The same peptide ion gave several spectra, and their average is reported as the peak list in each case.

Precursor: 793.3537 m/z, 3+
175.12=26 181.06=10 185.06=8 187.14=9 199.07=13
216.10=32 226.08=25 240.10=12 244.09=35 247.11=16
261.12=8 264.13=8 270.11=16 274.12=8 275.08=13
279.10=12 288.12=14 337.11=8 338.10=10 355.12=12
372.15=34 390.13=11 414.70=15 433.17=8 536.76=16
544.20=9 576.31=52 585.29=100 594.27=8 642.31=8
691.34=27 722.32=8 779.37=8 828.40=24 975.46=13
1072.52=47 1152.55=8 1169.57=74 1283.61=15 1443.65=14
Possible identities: {"NEQYDATLC(cam)NPPFHDSATAAR": "99%"}
Formula: C100H148N30O36S | Matched intensity: 82%
Identified fragments:
y11^2: 585.29
y11: 1169.57
y6: 576.31
y10: 1072.52
b2: 244.09
b3: 372.15
a2: 216.10
y7: 691.34
y1: 175.12
b2-18: 226.08
y8: 828.40
int. DAT-18: 270.11
y10^2: 536.76
y12: 1283.61
y8^2: 414.70
int. DAT: 288.12
y13: 1443.65
y9: 975.46
int. C(cam)N: 275.08
int. YD: 279.10
b3-17: 355.12
int. LC(cam): 274.12
y13^2: 722.32
y12^2: 642.31
int. PPFHD: 594.27

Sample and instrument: Sample: Escherichia coli. Fragmentation used: HCD.